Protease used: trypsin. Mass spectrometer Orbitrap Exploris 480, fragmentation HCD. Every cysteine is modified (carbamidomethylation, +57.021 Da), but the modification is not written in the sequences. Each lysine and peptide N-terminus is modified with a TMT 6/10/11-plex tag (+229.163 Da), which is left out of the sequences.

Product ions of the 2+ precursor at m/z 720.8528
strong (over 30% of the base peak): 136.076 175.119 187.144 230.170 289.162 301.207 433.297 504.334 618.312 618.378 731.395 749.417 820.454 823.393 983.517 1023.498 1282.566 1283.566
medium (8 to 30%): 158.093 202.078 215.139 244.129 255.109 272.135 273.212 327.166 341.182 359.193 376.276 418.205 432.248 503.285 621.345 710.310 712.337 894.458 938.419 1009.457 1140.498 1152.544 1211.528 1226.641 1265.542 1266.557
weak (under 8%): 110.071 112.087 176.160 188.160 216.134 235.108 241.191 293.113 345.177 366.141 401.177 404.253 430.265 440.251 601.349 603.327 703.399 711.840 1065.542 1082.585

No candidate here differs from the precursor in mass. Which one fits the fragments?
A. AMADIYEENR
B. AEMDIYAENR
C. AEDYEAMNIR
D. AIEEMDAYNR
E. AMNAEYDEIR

AMADIYEENR, listed as A.

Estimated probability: 99%
Fragment ions:
ion	m/z
immonium R-17	112.087
immonium Y	136.076
y(1)-17	158.093
y(1)	175.119
tag ion	230.170
y(2)-17	272.135
a(1)	273.212
y(2)	289.162
int YE	293.113
b(1)	301.207
y(3)-17	401.177
a(2)	404.253
y(3)	418.205
b(2)	432.248
b(3)	503.285
b(4)	618.312
a(5)	703.399
y(5)	710.310
parent-17^2	712.337
b(5)	731.395
y(6)	823.393
b(6)	894.458
y(7)	938.419
y(8)	1009.457
b(7)	1023.498
y(9)	1140.498
b(8)	1152.544